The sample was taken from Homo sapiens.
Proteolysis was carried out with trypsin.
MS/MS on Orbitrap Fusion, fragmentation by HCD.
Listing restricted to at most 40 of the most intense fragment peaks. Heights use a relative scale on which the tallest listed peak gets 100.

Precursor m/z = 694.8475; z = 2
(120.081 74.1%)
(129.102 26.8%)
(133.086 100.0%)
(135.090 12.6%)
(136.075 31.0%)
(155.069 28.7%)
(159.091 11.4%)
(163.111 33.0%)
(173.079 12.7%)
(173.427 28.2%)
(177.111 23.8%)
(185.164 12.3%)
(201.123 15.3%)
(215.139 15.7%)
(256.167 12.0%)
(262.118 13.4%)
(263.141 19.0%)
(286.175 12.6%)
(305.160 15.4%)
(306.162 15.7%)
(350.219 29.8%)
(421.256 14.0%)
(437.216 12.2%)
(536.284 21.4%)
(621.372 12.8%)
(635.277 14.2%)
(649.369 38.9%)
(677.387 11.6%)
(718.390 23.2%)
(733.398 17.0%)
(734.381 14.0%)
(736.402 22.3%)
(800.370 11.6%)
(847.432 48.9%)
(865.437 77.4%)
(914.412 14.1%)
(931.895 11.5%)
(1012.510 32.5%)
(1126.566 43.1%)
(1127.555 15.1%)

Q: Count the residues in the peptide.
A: 12 residues.

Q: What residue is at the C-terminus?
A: Leucine or isoleucine, symbol L/I.

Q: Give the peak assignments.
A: 263.141: y2, 350.219: b3, 421.256: b4, 536.284: b5, 649.369: b6, 736.402: b7, 865.437: b8, 1012.510: b9, 1126.566: b10, 635.277: y5-H2O, 718.390: b7-H2O, 847.432: b8-H2O, 185.164: a2, 621.372: a6, 201.123: internal LS, 262.118: internal FN, 437.216: internal HADL, 120.081: imm(F)

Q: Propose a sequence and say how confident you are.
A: LVHADLSEFNML
Reliability: 99%
Other contenders: -